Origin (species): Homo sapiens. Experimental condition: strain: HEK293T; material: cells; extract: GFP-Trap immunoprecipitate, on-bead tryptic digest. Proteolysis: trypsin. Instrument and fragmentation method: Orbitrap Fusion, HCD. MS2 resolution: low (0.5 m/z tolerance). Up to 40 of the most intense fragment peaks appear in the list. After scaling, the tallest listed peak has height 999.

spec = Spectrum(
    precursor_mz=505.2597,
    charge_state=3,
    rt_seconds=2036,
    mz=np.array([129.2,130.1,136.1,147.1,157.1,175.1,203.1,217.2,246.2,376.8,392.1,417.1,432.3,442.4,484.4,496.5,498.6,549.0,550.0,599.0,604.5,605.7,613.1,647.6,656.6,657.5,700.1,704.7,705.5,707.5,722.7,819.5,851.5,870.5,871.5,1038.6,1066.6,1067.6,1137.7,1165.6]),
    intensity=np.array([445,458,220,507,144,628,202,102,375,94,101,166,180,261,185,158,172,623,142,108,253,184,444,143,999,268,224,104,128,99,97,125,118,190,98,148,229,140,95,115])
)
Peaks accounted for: y(1) at 147.1 | y(2) at 246.2 | y(4) at 442.4 | y(6)^2+ at 376.8 | y(8)^2+ at 498.6 | y(9)^2+ at 549.0 | y(10)^2+ at 613.1 | y(11)^2+ at 656.6 | y(12)^2+ at 700.1 | b(2) at 203.1 | y(1)-H2O at 129.2 | y(1)-NH3 at 130.1 | y(11)-H2O^2+ at 647.6 | a(2) at 175.1 | imm(Y) at 136.1
Hits: {"DSSQTSRFYPVVK": "99%"}
Molecular formula: C67H104N18O22
Monoisotopic mass: 1512.7573 Da
Precursor error: +0.0 ppm
Bonds covered: 9 of 12
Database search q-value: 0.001
From protein: La-related protein 1 (LARP1, Q6PKG0)
Species: Homo sapiens
Neutral mass: 1512.757 Da
Order not shown by the fragments: S6-R7, F8-Y9, P10-V11